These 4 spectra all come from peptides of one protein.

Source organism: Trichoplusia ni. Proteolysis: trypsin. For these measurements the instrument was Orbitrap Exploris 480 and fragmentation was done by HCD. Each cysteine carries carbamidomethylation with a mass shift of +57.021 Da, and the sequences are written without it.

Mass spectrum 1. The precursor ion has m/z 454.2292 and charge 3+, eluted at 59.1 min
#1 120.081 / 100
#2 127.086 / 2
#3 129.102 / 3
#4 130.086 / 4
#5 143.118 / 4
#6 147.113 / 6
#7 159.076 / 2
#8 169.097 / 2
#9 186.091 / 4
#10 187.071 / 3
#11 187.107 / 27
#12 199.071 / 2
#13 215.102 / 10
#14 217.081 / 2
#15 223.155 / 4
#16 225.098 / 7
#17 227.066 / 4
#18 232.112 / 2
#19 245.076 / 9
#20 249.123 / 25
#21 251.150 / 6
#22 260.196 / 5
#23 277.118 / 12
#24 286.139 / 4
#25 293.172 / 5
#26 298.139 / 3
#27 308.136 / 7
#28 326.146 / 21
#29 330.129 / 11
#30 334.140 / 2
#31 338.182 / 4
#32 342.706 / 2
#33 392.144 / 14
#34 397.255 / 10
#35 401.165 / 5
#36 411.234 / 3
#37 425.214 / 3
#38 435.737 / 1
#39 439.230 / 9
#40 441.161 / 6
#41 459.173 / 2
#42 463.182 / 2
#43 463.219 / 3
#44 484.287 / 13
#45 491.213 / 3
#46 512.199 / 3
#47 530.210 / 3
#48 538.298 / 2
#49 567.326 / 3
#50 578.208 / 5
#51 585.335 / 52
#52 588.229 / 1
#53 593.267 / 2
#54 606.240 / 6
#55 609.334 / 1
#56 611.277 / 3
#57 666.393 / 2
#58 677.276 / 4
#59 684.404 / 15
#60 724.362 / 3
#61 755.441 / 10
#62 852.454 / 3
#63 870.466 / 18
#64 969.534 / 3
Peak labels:
F immonium	120.081
y1-18	129.102
y1-17	130.086
y1	147.113
internal-DA-28	159.076
internal-DA	187.071
internal-DV-28	187.107
internal-DV	215.102
internal-ED-28	217.081
internal-HI-28	223.155
internal-SH	225.098
internal-ED-18	227.066
internal-ED	245.076
a2	249.123
internal-HI	251.150
y2	260.196
b2	277.118
internal-VDA	286.139
y5^2	293.172
internal-TSH-18	308.136
internal-TSH	326.146
internal-DVD	330.129
internal-SHI	338.182
y6^2	342.706
b3	392.144
y3	397.255
internal-DVDA	401.165
internal-VTSH	425.214
y8^2	435.737
internal-TSHI	439.230
internal-EDVD	459.173
a4	463.219
y4	484.287
b4	491.213
y5-18	567.326
y5	585.335
b5-18	588.229
b5	606.240
y6-18	666.393
b6	677.276
y6	684.404
y7	755.441
y8-18	852.454
y8	870.466
y9	969.534
Candidate: FEDVDAVTSHIK
Est. probability: 0.99
Other contenders: none

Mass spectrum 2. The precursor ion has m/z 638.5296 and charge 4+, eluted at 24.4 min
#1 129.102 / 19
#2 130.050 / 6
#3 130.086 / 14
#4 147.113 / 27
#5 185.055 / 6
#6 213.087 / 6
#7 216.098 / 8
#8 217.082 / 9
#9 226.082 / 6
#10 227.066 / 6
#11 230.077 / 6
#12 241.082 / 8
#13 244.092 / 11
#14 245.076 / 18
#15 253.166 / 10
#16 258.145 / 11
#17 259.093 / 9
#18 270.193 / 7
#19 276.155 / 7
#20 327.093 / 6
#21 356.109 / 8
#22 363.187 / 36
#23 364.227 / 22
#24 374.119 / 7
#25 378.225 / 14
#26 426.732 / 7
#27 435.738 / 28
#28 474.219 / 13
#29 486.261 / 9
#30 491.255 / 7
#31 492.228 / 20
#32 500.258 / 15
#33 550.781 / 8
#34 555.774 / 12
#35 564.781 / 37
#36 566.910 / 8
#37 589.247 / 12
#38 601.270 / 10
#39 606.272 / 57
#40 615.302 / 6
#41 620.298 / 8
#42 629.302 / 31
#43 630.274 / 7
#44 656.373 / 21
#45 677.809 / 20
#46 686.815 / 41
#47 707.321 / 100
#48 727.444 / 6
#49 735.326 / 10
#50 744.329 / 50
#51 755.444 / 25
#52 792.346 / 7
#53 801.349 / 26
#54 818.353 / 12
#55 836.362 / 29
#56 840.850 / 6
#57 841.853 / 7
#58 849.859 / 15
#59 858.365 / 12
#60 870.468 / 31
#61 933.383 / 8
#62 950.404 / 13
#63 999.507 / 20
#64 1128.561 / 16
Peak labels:
y1-18	129.102
y1-17	130.086
y1	147.113
internal-TN	216.098
internal-ES	217.082
internal-NE-18	226.082
internal-DE-18	227.066
internal-DN	230.077
internal-EE-18	241.082
internal-NE	244.092
internal-DE	245.076
b2-17	253.166
y2-18	258.145
internal-EE	259.093
b2	270.193
y2	276.155
internal-DEE-18	356.109
y3	363.187
internal-DEE	374.119
b6^2	378.225
b7-18^2	426.732
b7^2	435.738
y4-18	474.219
b8-18^2	491.255
y4	492.228
b8^2	500.258
b9-18^2	555.774
b9^2	564.781
y5-17	589.247
y5	606.272
b10-18^2	620.298
b10^2	629.302
b5	656.373
b11-18^2	677.809
b11^2	686.815
y6	707.321
a6	727.444
b12-18^2	735.326
b12^2	744.329
b6	755.444
b13-18^2	792.346
b13^2	801.349
y7-18	818.353
y7	836.362
b14-17^2	849.859
b14^2	858.365
b7	870.468
y8-17	933.383
y8	950.404
b8	999.507
b9	1128.561
Candidate: IRKEEVDEEEDDNNETNESEK
Est. probability: 0.99
Other contenders: none

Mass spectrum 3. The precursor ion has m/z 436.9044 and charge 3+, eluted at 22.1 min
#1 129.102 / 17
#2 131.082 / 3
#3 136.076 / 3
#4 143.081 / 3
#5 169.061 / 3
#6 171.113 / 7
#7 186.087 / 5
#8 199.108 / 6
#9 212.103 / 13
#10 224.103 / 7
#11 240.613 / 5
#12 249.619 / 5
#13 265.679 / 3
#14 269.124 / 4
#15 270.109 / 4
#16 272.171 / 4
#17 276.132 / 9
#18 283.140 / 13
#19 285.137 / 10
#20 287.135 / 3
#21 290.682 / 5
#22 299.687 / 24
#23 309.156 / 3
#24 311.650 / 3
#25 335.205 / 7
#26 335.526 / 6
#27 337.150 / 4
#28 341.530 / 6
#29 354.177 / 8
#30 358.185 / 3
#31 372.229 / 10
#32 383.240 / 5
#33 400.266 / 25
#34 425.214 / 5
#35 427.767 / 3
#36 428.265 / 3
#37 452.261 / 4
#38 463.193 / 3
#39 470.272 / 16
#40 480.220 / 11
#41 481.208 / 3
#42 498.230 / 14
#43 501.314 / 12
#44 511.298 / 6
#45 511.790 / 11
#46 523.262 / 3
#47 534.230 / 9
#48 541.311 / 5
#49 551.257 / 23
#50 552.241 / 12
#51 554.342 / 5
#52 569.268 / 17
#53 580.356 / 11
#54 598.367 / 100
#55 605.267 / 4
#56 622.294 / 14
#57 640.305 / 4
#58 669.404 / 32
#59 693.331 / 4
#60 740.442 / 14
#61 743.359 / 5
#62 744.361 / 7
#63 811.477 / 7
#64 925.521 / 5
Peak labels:
y1-18	129.102
internal-AA	143.081
b2-17	169.061
internal-TP-28	171.113
b2	186.087
internal-TP	199.108
internal-PN	212.103
b3-18	269.124
b3-17	270.109
internal-PNA	283.140
b3	287.135
y5-18^2	290.682
y5^2	299.687
y6^2	335.205
y10^3	341.530
internal-PNAA	354.177
y3-17	383.240
y3	400.266
internal-PNAAA	425.214
internal-PTPR	452.261
b5-18	480.220
b5-17	481.208
b5	498.230
y4	501.314
y10^2	511.790
b6-18	551.257
b6-17	552.241
b6	569.268
y5-18	580.356
y5	598.367
b7-18	622.294
b7	640.305
y6	669.404
b8-18	693.331
y7	740.442
y8	811.477
y9	925.521
Candidate: QGTPNAAAPTPRK
Est. probability: 0.99
Other contenders: none

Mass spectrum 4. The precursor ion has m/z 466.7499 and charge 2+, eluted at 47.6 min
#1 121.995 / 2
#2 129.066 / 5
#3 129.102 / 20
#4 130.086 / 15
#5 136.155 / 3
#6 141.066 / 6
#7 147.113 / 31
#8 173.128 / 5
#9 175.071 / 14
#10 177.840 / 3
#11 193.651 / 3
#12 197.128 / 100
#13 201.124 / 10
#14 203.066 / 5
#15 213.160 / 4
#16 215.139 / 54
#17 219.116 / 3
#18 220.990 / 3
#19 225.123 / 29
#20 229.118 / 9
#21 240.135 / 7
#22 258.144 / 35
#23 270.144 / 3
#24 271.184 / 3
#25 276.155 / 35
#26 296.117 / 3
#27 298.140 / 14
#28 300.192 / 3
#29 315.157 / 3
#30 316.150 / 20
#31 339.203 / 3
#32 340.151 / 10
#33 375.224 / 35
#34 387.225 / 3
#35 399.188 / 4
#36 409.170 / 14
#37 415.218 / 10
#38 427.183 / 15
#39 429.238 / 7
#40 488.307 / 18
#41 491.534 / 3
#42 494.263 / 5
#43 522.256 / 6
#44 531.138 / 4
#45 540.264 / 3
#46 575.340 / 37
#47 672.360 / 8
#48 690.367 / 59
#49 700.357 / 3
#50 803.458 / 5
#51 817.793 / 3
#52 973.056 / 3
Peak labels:
y1-18	129.102
y1-17	130.086
y1	147.113
internal-SL-28	173.128
internal-DS-28	175.071
internal-SL	201.124
internal-DS	203.066
internal-LV	213.160
a2	215.139
b2-18	225.123
internal-LD	229.118
y2-18	258.144
y2	276.155
internal-LDS-18	298.140
internal-SLV	300.192
internal-LDS	316.150
b3-18	340.151
y3	375.224
internal-DSLV	415.218
b4-18	427.183
y4	488.307
b5-18	540.264
y5	575.340
y6-18	672.360
y6	690.367
y7	803.458
Candidate: ELDSLVEK
Est. probability: 0.99
Other contenders: none

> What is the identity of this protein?
RE1-silencing transcription factor-like isoform X4 (LOC113493546, A0A7E5VGK3).

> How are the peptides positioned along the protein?
FEDVDAVTSHIK (441-452), QGTPNAAAPTPRK (825-837), IRKEEVDEEEDDNNETNESEK (851-871), ELDSLVEK (877-884).

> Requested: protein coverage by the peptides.
Covered: 54 of 1033 residues = 5%.